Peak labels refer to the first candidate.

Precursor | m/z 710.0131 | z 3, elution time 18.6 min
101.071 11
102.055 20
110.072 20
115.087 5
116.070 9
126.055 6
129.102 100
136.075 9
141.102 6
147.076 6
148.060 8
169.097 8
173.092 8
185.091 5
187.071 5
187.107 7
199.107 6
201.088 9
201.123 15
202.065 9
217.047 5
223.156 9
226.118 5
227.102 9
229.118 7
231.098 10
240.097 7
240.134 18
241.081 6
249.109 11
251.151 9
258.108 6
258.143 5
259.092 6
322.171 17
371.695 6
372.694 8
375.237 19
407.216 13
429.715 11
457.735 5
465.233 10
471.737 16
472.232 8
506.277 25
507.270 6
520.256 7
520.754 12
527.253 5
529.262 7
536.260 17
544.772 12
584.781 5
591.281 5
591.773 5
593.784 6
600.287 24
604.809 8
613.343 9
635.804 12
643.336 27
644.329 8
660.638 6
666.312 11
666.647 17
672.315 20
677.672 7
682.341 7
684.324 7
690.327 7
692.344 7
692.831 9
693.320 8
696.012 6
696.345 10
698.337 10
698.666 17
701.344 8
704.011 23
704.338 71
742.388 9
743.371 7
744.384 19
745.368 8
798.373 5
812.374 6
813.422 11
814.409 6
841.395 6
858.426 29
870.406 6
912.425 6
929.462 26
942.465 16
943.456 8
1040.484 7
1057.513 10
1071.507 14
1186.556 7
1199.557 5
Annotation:
101.071 Imm-Q
102.055 Imm-E
110.072 Imm-H
173.092 internal-AE-28
201.088 internal-AE
231.098 internal-EE-28
240.097 internal-EQ-18
241.081 internal-EE-18
258.108 internal-EQ
259.092 internal-EE
322.171 y5^2
371.695 b6^2
372.694 y6^2
375.237 y3
407.216 b7^2
429.715 y7^2
465.233 y8^2
471.737 b8^2
506.277 y4
520.256 y9-18^2
520.754 y9-17^2
527.253 b9-18^2
529.262 y9^2
536.260 b9^2
584.781 y10-18^2
591.281 b10-18^2
591.773 b10-17^2
593.784 y10^2
600.287 b10^2
613.343 b5
635.804 b11^2
643.336 y5
684.324 b12-17^2
692.831 b12^2
704.011 p-18^3
704.338 p-17^3
742.388 b6
744.384 y6
813.422 b7
841.395 y7-17
858.426 y7
912.425 y8-17
929.462 y8
942.465 b8
1040.484 y9-17
1057.513 y9
1071.507 b9
1186.556 y10
1199.557 b10
Candidate: KRQAEEAEEQANTHMSRL [99%]
Matched intensity: 56% | Precursor neutral mass: 2127.017 Da

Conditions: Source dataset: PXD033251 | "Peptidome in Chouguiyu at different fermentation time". This sample is of Siniperca chuatsi origin. Fish homogenised in 0.01 M HCl, ethanol precipitation of protein, desalting, lyophilisation, Oasis HLB and MCX cleanup; Easy-nLC 1200 C18 90 min gradient, Q Exactive HF-X positive mode, m/z 350-1500, data-dependent top-20 MS/MS. Experimental condition: material: fermented fish (Chouguiyu); treatment: spontaneous fermentation; time: 8 days fermentation; extract: peptide extract (0.01 M HCl, ethanol deproteinised). These peptides were analyzed without prior protease digestion. Ions fragmented via HCD.